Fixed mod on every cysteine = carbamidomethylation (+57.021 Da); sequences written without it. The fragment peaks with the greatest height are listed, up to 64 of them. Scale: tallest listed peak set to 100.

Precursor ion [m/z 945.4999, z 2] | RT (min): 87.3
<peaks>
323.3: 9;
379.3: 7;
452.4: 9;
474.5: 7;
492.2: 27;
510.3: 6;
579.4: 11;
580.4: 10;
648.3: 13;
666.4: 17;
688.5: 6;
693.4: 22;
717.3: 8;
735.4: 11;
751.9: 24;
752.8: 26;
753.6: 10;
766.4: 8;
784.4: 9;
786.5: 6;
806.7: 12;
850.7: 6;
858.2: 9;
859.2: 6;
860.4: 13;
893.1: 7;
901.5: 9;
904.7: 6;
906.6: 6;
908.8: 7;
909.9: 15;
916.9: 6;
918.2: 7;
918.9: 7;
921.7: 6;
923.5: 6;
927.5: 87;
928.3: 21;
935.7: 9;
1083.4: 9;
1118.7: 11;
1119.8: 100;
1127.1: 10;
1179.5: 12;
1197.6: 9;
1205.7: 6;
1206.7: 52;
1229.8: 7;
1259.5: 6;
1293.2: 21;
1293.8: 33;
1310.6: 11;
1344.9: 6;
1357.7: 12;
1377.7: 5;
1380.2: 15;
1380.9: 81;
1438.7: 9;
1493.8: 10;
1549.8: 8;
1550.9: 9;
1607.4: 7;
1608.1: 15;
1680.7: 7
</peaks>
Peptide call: GPGAGGLSSSPSEILQELGK[Label:13C(6)] - near certain, 99%
Mods: a heavy SILAC label on K20; Formula: C74[13C]6H134N22O30; Precursor mass error: +0.8 ppm; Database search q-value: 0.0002; Source protein: Glutaminase kidney isoform, mitochondrial (Gls, D3Z7P3); Residues: 66-85
Fragment assignments:
- 1119.8: y10
- 927.5: a12
- 1380.9: y13
- 1206.7: y11
- 1293.8: y12
- 492.2: b7-18
- 693.4: y6
- 666.4: b9-18
- 1608.1: y16
- 1179.5: b14-18
- 806.7: y7
- 1310.6: b15
- 579.4: b8-18
- 1493.8: y14
- 323.3: y3
- 1550.9: y15
- 935.7: y8
- 452.4: y4
- 1197.6: b14
- 1438.7: b16
- 1549.8: b17-18
- 379.3: b6-18
- 1680.7: b18
- 510.3: b7

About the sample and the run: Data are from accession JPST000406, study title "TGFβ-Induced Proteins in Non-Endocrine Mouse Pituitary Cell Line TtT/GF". The sample originates from Mus musculus. Experimental condition: strain: TtT/GF; material: cultured cells; silac mix: vehicle (light) and TGFβ (heavy); fraction: fraction 4. Digestion of the proteins employed trypsin. Mass spectrometer: LTQ Orbitrap. The fragment scans are low resolution (about ±0.5 m/z).